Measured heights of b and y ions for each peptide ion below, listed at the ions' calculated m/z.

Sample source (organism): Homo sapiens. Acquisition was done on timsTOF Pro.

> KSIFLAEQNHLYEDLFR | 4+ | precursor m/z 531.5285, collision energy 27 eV
322.187   61.7% [y2]
435.271   91.7% [y3]
476.287   79.0% [b4]
546.777   48.9% [y8^2]
550.298   75.2% [y4]
584.809   66.2% [b10^2]
589.371   40.6% [b5]
660.408   30.8% [b6]
667.828   75.9% [y10^2]
679.341   42.8% [y5]
732.349   100.0% [y11^2]
767.868   87.2% [y12^2]
824.410   48.9% [y13^2]
842.404   54.2% [y6]
955.488   39.1% [y7]
1092.547   33.8% [y8]

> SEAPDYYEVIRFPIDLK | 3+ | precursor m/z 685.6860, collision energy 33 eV
260.197   69.2% [y2]
288.119   73.1% [b3]
375.224   9.6% [y3]
585.361   59.6% [y5]
696.898   69.2% [y11^2]
732.429   69.2% [y6]
778.430   89.4% [y12^2]
835.943   100.0% [y13^2]
884.469   66.4% [y14^2]
888.530   58.6% [y7]
919.988   76.0% [y15^2]
1001.614   79.8% [y8]

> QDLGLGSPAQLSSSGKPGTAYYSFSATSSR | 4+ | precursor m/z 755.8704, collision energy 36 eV
349.183   43.8% [y3]
357.177   47.4% [b3]
414.198   57.7% [b4]
450.231   59.9% [y4]
521.268   84.7% [y5]
584.304   43.8% [b6]
608.300   100.0% [y6]
671.336   43.1% [b7]
699.320   30.7% [y13^2]
747.847   37.2% [y14^2]
755.368   72.3% [y7]
839.426   51.8% [b9]
840.405   29.9% [y16^2]
842.400   75.2% [y8]
927.437   70.8% [y18^2]
967.484   79.5% [b10]
970.953   40.9% [y19^2]
1005.464   29.9% [y9]
1008.505   29.2% [b21^2]
1027.495   36.5% [y20^2]
1091.524   45.3% [y21^2]
1168.527   51.1% [y10]
1398.686   14.6% [b15]

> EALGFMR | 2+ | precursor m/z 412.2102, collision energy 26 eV
306.159   96.6% [y2]
453.228   47.0% [y3]
510.249   96.6% [y4]
623.333   64.1% [y5]
694.370   100.0% [y6]